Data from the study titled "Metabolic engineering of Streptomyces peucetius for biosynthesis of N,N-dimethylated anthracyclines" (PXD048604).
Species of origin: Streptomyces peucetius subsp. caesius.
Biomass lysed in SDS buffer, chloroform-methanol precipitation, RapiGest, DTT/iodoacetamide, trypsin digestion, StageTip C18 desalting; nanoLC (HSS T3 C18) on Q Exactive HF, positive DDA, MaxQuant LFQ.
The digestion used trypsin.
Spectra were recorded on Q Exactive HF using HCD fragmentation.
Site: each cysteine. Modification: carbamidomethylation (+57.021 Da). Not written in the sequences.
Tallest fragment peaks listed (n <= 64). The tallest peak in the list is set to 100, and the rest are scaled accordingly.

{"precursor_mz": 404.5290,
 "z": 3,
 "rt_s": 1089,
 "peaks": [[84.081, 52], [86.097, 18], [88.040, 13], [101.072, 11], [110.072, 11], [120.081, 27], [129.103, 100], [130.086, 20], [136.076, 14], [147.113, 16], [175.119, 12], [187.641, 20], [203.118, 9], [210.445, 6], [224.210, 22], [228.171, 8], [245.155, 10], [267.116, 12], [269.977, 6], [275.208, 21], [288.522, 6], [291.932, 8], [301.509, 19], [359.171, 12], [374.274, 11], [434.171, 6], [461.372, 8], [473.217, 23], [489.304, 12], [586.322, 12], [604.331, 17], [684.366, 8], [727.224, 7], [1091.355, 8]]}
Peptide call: M[Oxidation]FQNADDVKK
Match confidence: 99%
Formula: C51H82N14O18S
Mass error: -0.0 ppm
Backbone bonds with an ion: 5 of 9
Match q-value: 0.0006
Residues the ladder does not order: M1-A5
Fragment matches: 147.11 [y1], 275.21 [y2], 374.27 [y3], 187.64 [y3²⁺], 489.30 [y4], 245.16 [y4²⁺], 604.33 [y5], 129.10 [y1-H2O], 130.09 [y1-NH3], 586.32 [y5-H2O], 359.17 [b3-CH4SO], 473.22 [b4-CH4SO], 267.12 [a2], 84.08 [imm K-NH3], 88.04 [imm D], 101.07 [imm Q], 120.08 [imm F]